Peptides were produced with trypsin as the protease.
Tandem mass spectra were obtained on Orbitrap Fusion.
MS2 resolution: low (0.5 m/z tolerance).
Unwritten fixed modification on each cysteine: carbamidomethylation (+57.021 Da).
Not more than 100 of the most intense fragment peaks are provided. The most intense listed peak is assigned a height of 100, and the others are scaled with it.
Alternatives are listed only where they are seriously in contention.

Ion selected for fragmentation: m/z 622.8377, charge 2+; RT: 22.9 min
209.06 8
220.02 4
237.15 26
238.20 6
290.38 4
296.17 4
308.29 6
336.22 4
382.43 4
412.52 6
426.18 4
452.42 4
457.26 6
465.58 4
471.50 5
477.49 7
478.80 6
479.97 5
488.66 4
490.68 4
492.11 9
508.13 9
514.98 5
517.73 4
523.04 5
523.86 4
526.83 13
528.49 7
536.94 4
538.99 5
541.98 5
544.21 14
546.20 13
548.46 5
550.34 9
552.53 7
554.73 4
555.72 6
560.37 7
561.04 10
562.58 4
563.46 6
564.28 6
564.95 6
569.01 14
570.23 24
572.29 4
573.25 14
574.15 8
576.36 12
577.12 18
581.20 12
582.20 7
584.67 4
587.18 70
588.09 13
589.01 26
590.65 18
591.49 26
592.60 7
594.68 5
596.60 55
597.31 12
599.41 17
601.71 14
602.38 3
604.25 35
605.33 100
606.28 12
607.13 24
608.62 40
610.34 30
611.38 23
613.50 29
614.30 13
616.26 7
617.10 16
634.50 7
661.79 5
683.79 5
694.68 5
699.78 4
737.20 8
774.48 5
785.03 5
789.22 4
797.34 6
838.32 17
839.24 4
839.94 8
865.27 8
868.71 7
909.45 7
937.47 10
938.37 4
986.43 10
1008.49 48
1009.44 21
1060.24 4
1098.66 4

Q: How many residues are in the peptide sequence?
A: Its length is 12 residues.

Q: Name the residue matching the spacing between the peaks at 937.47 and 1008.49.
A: The separation is 71.02, consistent with alanine (A) at residue mass 71.04.

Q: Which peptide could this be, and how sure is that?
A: {"VHAVTSGTMTLK": "99%"}

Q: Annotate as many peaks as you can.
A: 209.06 (a(2)), 237.15 (b(2)), 492.11 (y(4)), 508.13 (b(5)), 573.25 (y(11) 2+), 576.36 (y(5)-NH3), 577.12 (b(6)-H2O), 838.32 (y(8)), 839.24 (y(8) 13C), 937.47 (y(9)), 938.37 (y(9) 13C), 1008.49 (y(10)), 1009.44 (y(10) 13C), 1098.66 (b(11))

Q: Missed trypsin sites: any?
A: None.

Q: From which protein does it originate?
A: Tryptophan synthase beta chain (trpB, A0ABT5UJV6), residues 154 to 165; number of other genes with the same peptide: 1.

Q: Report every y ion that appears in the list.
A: y4, y8, y9, y10 and y11.